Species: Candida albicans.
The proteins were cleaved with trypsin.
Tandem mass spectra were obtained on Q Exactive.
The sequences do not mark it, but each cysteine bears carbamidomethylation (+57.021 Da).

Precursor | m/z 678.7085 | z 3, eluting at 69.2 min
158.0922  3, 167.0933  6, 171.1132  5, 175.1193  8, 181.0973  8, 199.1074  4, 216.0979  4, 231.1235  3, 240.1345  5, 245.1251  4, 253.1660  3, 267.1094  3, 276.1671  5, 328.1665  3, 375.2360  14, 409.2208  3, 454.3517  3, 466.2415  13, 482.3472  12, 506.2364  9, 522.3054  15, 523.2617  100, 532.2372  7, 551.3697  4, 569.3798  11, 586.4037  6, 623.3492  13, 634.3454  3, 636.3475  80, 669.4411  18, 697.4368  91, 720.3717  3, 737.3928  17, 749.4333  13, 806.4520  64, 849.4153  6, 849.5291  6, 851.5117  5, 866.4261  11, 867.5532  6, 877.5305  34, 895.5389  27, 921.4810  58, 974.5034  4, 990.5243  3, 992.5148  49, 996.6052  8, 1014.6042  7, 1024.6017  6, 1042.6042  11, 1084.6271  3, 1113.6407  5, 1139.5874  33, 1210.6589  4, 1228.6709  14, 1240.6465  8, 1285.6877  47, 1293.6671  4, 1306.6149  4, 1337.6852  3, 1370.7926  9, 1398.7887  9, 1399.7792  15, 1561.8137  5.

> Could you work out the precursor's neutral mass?
Computed: 2033.104 Da. Method: (m/z − 1.00728) × 3.

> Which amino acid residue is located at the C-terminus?
R, that is, arginine.

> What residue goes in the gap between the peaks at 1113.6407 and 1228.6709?
They sit 115.0302 apart, and that matches asparagine (N) with deamidation (residue mass 115.0269).

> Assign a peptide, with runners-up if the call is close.
IRLVSQPTFAN[+0.9840]GLIGGFSR (prob. 0.99)

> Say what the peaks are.
m/z 523.2617: y(5)+
m/z 697.4368: b(6)+
m/z 636.3475: y(6)+
m/z 806.4520: y(8)+
m/z 921.4810: y(9)+
m/z 992.5148: y(10)+
m/z 1285.6877: b(12)+
m/z 877.5305: b(8)-H2O+
m/z 1139.5874: y(11)+
m/z 895.5389: b(8)+
m/z 669.4411: a(6)+
m/z 1228.6709: b(11)+
m/z 466.2415: y(4)+
m/z 749.4333: y(7)+
m/z 482.3472: b(4)+
m/z 569.3798: b(5)+
m/z 1042.6042: b(9)+
m/z 1398.7887: b(13)+
m/z 506.2364: y(5)-NH3+
m/z 1240.6465: y(12)+
m/z 175.1193: y(1)+
m/z 181.0973: int. PT-H2O
m/z 532.2372: int. PTFAN[+0.9840]
m/z 1024.6017: b(9)-H2O+
m/z 171.1132: int. GL
m/z 1113.6407: b(10)+
m/z 974.5034: y(10)-H2O+
m/z 199.1074: int. PT
m/z 551.3697: b(5)-H2O+
m/z 245.1251: y(2)-NH3+
m/z 1210.6589: b(11)-H2O+
m/z 216.0979: int. SQ
m/z 454.3517: a(4)+
m/z 1337.6852: y(13)+
m/z 409.2208: y(3)+
m/z 158.0922: y(1)-NH3+
m/z 253.1660: b(2)-NH3+
m/z 634.3454: b(12)-H2O++

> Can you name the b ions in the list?
b4, b5, b6, b8, b9, b10, b11, b12 and b13.

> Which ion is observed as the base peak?
Assignment for m/z 523.2617: y(5)+, i.e. the last 5 residues (GGFSR), charge 1+.

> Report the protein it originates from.
Mitochondrial thiamine pyrophosphate carrier 1 (MIR1, Q5AP79), residues 141 to 159.

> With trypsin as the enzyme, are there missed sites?
Yes, 1; the enzyme did not cut after R2.